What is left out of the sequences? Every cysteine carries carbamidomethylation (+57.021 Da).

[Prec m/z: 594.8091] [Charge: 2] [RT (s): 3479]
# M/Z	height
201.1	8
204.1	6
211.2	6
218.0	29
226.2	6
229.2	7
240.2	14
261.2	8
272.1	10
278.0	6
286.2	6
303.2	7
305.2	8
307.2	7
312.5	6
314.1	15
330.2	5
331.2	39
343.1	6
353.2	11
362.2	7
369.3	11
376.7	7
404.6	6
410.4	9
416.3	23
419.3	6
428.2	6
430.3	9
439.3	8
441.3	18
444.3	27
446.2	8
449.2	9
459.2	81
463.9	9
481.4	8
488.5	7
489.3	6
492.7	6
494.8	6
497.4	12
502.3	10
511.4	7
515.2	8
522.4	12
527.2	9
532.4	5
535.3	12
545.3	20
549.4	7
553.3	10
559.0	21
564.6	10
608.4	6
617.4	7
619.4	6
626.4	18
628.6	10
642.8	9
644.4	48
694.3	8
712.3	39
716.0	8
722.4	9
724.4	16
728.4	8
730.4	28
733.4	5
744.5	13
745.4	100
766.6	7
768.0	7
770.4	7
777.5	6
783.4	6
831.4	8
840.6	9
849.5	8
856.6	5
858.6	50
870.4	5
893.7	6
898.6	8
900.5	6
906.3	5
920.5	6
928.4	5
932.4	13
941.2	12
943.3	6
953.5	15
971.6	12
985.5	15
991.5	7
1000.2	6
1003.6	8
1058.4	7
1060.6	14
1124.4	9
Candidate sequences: {"GCLLTGQPGTGK": 0.99}
PTMs: only the fixed ones
Theoretical neutral mass: 1187.5969 Da
Backbone bonds with an ion: 8 of 11
Neutral mass: 1187.604 Da
Order not fixed by the main ion series: G1-C2, G6-Q7, G11-K12
Explained peaks: y8 at 745.4 | y5 at 459.2 | y9 at 858.6 | y7 at 644.4 | b7-H2O at 712.3 | b3 at 331.2 | b2 at 218.0 | b7 at 730.4 | b4 at 444.3 | a4 at 416.3 | b5 at 545.3 | y7-H2O at 626.4 | b10 at 985.5 | y10 at 971.6 | y8-NH3 at 728.4 | y3 at 305.2 | a3 at 303.2 | y4 at 362.2 | y2 at 204.1

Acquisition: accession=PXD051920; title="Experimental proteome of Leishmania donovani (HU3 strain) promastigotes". In terms of species, the sample is from Leishmania donovani. Mid-log promastigotes lysed in SDS/urea buffer; S-Trap trypsin digestion or short-run SDS-PAGE in-gel digestion with trypsin or chymotrypsin; C18 desalting; nanoLC (180 min gradient, C18) on LTQ-Orbitrap Velos Pro, top-20 DDA with dynamic exclusion. Sample conditions: strain: HU3; material: promastigote cells; time: mid-logarithmic growth phase; medium: RPMI with 10% fetal bovine serum and hemin. Protease used: trypsin. The spectra were recorded on LTQ Orbitrap Velos. The fragment scans are low resolution (about ±0.5 m/z).